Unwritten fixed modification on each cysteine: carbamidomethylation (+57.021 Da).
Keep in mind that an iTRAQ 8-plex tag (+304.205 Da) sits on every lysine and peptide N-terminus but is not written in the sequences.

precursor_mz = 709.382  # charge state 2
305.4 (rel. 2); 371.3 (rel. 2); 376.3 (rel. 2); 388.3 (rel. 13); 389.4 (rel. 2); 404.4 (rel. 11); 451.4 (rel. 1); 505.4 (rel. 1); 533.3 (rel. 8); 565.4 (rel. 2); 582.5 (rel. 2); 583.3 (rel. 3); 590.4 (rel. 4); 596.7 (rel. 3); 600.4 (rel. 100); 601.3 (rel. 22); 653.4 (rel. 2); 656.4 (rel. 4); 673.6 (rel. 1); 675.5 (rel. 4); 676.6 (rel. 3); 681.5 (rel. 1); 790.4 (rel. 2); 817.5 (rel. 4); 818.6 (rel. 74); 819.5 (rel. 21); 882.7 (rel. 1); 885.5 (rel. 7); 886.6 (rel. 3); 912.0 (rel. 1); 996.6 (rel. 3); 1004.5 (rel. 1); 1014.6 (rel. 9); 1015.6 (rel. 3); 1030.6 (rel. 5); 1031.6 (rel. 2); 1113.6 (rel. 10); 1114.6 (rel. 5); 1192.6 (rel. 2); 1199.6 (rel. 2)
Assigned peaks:
| m/z | ion |
|---|---|
| 376.3 | a1 |
| 388.3 | y3 |
| 389.4 | y3 iso1 |
| 404.4 | b1 |
| 505.4 | a2 |
| 533.3 | b2 |
| 583.3 | y5-17 |
| 590.4 | b3 |
| 600.4 | y5 |
| 601.3 | y5 iso1 |
| 675.5 | a4 |
| 818.6 | b5 |
| 819.5 | b5 iso1 |
| 885.5 | y8 |
| 886.6 | y8 iso1 |
| 996.6 | y9-18 |
| 1014.6 | y9 |
| 1015.6 | y9 iso1 |
| 1030.6 | b7 |
| 1031.6 | b7 iso1 |
Possible peptides:
1. VEGLDPDNVR - 99%
Modifications: only the fixed ones | Matched intensity: 85% | Neutral mass: 1416.749 Da | Order not shown by the fragments: L4-D5, P6-D7, N8-R10

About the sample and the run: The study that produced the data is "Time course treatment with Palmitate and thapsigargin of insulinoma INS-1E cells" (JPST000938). Taxon: Rattus rattus. Conditions of this sample: material: INS-1E insulinoma cells; strain: INS-1E. Digestion enzyme: trypsin. Instrument: LTQ Orbitrap Velos (fragmentation by CID). Fragment masses are of low resolution, good to about 0.5 m/z.